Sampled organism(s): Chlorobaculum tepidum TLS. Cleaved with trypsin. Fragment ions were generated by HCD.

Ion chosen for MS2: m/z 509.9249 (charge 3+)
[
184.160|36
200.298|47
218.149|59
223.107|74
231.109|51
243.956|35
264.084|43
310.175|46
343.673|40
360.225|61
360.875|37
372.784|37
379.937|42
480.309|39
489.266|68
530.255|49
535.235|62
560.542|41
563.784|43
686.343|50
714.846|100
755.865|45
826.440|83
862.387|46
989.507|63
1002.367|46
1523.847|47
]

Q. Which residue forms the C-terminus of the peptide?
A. Lysine [K].

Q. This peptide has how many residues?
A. Number of residues: 15.

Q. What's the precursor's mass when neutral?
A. It comes to 1526.753 Da, via (m/z − 1.00728) × 3.

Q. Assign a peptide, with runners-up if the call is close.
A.
- VGSASHYSHLEAAAK, probability 99%

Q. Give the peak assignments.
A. y2 = 218.149 | y4 = 360.225 | y5 = 489.266 | y10²⁺ = 563.784 | y13²⁺ = 686.343 | y14²⁺ = 714.846 | y8 = 826.440 | y9 = 989.507